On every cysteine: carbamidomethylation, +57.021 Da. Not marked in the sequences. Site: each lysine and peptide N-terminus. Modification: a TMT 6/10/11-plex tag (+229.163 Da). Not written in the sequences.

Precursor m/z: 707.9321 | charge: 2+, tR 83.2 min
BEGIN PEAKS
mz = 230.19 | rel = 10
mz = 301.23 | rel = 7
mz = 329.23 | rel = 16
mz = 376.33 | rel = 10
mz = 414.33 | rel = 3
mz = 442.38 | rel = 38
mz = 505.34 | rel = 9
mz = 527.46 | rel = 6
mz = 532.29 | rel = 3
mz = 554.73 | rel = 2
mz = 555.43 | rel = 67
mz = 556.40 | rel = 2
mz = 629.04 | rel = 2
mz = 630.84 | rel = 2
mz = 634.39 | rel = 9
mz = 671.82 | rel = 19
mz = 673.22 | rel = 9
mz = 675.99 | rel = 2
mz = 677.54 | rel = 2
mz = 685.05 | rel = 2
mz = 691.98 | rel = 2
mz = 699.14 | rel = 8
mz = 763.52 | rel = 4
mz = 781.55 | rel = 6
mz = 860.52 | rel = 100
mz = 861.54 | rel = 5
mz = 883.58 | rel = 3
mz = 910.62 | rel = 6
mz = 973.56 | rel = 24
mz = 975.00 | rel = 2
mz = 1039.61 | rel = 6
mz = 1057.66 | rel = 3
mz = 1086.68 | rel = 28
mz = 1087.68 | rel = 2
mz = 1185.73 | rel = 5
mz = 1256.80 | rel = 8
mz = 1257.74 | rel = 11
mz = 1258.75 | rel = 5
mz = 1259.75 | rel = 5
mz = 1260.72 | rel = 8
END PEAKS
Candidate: VLLPEEEK
Certainty: secure
Lower-ranked matches: none in contention
Calculated mass: 1413.8485 Da
Mass error: +0.8 ppm
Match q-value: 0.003
Measured neutral mass: 1413.850 Da
Peptide ends: one end was not made by the enzyme
Identified fragments:
BEGIN PEAKS
mz = 230.19 | rel = 10 | assignment = ?
mz = 301.23 | rel = 7 | assignment = a1
mz = 329.23 | rel = 16 | assignment = b1
mz = 376.33 | rel = 10 | assignment = y1
mz = 414.33 | rel = 3 | assignment = a2
mz = 442.38 | rel = 38 | assignment = b2
mz = 505.34 | rel = 9 | assignment = y2
mz = 527.46 | rel = 6 | assignment = a3
mz = 532.29 | rel = 3 | assignment = ?
mz = 554.73 | rel = 2 | assignment = ?
mz = 555.43 | rel = 67 | assignment = b3
mz = 556.40 | rel = 2 | assignment = b3+i
mz = 629.04 | rel = 2 | assignment = ?
mz = 630.84 | rel = 2 | assignment = ?
mz = 634.39 | rel = 9 | assignment = y3
mz = 671.82 | rel = 19 | assignment = ?
mz = 673.22 | rel = 9 | assignment = ?
mz = 675.99 | rel = 2 | assignment = ?
mz = 677.54 | rel = 2 | assignment = ?
mz = 685.05 | rel = 2 | assignment = ?
mz = 691.98 | rel = 2 | assignment = ?
mz = 699.14 | rel = 8 | assignment = parent-H2O^2
mz = 763.52 | rel = 4 | assignment = ?
mz = 781.55 | rel = 6 | assignment = b5
mz = 860.52 | rel = 100 | assignment = y5
mz = 861.54 | rel = 5 | assignment = y5+i
mz = 883.58 | rel = 3 | assignment = ?
mz = 910.62 | rel = 6 | assignment = b6
mz = 973.56 | rel = 24 | assignment = y6
mz = 975.00 | rel = 2 | assignment = ?
mz = 1039.61 | rel = 6 | assignment = b7
mz = 1057.66 | rel = 3 | assignment = ?
mz = 1086.68 | rel = 28 | assignment = y7
mz = 1087.68 | rel = 2 | assignment = y7+i
mz = 1185.73 | rel = 5 | assignment = ?
mz = 1256.80 | rel = 8 | assignment = ?
mz = 1257.74 | rel = 11 | assignment = ?
mz = 1258.75 | rel = 5 | assignment = ?
mz = 1259.75 | rel = 5 | assignment = ?
mz = 1260.72 | rel = 8 | assignment = ?
END PEAKS

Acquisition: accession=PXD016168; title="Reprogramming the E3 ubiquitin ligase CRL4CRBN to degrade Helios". Origin (species): Homo sapiens. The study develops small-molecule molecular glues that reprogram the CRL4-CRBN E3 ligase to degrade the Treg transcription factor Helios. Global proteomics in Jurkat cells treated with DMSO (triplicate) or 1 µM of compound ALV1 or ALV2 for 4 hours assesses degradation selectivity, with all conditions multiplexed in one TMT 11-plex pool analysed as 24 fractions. Recorded for this sample: run type: fraction series; strain: Jurkat; material: cells; health: T-cell acute lymphoblastic leukemia cell line; time: 4 hours; tmt channels: vehicle (DMSO) x3, ALV1 1 µM, ALV2 1 µM; fraction: 11. The protease here was trypsin. Peptides were fragmented with CID and the spectra were recorded on Orbitrap Fusion Lumos. Low-resolution MS/MS; allow 0.5 m/z on fragment masses.